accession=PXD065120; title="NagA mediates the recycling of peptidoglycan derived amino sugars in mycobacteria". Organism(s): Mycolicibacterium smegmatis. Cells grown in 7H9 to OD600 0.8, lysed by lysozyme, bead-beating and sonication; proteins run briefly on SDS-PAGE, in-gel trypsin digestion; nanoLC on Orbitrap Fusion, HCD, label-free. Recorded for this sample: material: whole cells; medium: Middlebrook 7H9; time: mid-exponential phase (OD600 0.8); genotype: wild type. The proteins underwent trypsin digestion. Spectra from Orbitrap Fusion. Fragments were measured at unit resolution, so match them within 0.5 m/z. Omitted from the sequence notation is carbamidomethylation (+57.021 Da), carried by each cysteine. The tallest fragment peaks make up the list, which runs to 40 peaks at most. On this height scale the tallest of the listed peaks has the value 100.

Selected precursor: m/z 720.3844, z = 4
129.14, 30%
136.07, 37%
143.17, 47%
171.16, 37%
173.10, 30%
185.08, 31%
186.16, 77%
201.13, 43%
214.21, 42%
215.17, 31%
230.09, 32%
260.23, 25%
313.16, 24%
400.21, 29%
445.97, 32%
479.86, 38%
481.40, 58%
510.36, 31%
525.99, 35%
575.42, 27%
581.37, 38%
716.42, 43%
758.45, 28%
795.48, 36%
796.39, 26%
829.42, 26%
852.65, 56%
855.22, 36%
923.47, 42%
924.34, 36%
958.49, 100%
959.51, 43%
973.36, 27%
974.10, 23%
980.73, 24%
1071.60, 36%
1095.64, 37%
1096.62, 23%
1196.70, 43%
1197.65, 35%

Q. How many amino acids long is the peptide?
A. Residue count: 27.

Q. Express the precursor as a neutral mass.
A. M = (m/z − 1.00728) × 4 = 2877.508 Da.

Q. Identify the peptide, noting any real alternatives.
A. AEGKNTDIEIVAVNDLTDNATLAHLLK
Conf.: almost certain

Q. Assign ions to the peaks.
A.
m/z 260.23: y2
m/z 510.36: y4
m/z 581.37: y5
m/z 795.48: y7
m/z 980.73: y9
m/z 1095.64: y10
m/z 1196.70: y11
m/z 855.22: y16++
m/z 201.13: b2
m/z 829.42: b8
m/z 958.49: b9
m/z 479.86: b9++
m/z 1071.60: b10
m/z 129.14: y1-H2O
m/z 173.10: a2
m/z 230.09: a3
m/z 959.51: b9 M+1
m/z 1096.62: y10 M+1
m/z 1197.65: y11 M+1

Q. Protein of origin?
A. Glyceraldehyde-3-phosphate dehydrogenase (gapA, A0QWW2), residues 26 to 52.

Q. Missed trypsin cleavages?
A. The sequence shows 1: after K4.